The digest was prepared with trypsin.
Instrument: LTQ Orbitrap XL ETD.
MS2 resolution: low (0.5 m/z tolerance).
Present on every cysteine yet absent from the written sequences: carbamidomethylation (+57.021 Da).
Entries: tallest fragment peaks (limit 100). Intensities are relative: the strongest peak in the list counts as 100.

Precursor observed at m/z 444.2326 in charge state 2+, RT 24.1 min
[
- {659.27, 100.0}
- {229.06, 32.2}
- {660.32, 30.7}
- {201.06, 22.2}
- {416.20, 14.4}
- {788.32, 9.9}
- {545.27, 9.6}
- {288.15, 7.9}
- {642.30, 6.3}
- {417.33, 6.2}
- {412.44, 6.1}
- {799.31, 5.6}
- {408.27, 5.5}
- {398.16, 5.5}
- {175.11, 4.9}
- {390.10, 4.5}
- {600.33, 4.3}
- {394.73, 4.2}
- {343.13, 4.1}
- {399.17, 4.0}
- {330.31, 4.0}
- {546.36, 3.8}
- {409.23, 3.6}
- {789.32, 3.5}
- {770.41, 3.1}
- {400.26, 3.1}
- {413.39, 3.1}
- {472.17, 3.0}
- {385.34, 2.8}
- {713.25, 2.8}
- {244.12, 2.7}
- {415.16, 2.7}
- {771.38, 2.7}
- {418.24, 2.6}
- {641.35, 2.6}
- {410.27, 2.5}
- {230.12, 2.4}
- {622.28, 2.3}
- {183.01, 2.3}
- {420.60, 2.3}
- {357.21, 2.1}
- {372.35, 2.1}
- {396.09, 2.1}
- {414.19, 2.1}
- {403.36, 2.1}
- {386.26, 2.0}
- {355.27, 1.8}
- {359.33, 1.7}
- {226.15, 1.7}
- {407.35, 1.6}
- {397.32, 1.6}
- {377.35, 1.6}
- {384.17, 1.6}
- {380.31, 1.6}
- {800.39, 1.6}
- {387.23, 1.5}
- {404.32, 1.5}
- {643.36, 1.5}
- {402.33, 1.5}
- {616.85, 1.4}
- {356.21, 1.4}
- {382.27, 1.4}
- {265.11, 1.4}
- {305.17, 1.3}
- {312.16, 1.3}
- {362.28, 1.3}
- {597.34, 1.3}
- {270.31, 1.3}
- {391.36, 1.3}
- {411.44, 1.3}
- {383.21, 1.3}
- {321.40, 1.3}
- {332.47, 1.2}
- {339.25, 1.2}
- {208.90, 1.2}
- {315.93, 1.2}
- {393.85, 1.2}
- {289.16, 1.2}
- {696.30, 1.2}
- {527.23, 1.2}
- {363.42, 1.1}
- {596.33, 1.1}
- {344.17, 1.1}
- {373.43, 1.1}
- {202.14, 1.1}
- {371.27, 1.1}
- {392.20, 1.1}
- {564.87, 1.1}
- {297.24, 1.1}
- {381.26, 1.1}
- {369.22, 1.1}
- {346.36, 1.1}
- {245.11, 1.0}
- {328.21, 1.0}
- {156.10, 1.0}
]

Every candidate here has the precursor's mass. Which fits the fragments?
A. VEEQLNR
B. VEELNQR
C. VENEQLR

Selected: C, VENEQLR. Ion matches (b and y): 9 for A, 8 for B and 13 for C.

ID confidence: 99%
Matched peaks:
  175.11 y1
  201.06 a2
  229.06 b2
  288.15 y2
  343.13 b3
  398.16 y3-H2O
  416.20 y3
  472.17 b4
  545.27 y4
  546.36 y4 iso1
  600.33 b5
  641.35 y5-H2O
  642.30 y5-NH3
  643.36 y5-NH3 iso1
  659.27 y5
  660.32 y5 iso1
  713.25 b6
  770.41 y6-H2O
  788.32 y6
  789.32 y6 iso1